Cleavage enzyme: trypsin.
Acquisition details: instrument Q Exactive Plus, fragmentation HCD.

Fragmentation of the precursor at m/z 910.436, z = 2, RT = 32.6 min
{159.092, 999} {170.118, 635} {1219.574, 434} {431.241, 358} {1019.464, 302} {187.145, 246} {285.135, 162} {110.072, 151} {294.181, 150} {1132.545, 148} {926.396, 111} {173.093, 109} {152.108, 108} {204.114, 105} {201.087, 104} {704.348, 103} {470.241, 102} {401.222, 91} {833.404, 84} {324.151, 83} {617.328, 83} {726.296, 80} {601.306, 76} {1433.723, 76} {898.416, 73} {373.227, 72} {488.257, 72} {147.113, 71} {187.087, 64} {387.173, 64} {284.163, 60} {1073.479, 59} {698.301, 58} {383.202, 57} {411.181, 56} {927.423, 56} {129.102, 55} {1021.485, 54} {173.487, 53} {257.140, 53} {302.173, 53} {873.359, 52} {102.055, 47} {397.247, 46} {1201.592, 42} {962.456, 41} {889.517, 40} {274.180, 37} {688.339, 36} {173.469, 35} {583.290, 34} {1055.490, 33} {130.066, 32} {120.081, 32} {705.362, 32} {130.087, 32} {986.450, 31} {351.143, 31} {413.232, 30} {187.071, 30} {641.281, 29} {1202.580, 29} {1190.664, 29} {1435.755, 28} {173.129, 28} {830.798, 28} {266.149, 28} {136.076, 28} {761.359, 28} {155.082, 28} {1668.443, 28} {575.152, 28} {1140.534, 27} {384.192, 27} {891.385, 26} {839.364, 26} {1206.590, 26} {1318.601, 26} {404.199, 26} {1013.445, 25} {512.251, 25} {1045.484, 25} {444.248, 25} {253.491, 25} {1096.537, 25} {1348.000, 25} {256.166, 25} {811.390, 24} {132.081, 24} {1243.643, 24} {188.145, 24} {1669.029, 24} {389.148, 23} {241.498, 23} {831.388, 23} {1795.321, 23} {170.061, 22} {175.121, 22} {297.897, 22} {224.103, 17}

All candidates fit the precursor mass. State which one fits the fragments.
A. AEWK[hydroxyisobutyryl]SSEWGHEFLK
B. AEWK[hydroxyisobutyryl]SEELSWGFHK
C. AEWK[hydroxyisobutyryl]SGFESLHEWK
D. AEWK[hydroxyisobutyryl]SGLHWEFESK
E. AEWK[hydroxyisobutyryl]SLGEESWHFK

E = AEWK[hydroxyisobutyryl]SLGEESWHFK. Count the b and y ions that match: 8 for A, 11 for B, 8 for C, 8 for D and 14 for E.

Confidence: 90%
Assignments:
imm E	102.055
imm H	110.072
imm F	120.081
y1-18	129.102
y1-17	130.087
y1	147.113
imm W	159.092
a2	173.093
int. GE	187.071
b2	201.087
int. HF-28	257.140
int. K[hydroxyisobutyryl]S-28	274.180
int. K[hydroxyisobutyryl]S-18	284.163
int. HF	285.135
y2	294.181
int. K[hydroxyisobutyryl]S	302.173
int. WK[hydroxyisobutyryl]-28	373.227
b3	387.173
int. WK[hydroxyisobutyryl]	401.222
int. SWH	411.181
y3-18	413.232
y3	431.241
b4-18	583.290
b4	601.306
y4	617.328
b5	688.339
y5	704.348
y6	833.404
y8	1019.464
y9	1132.545
y10	1219.574
y11	1433.723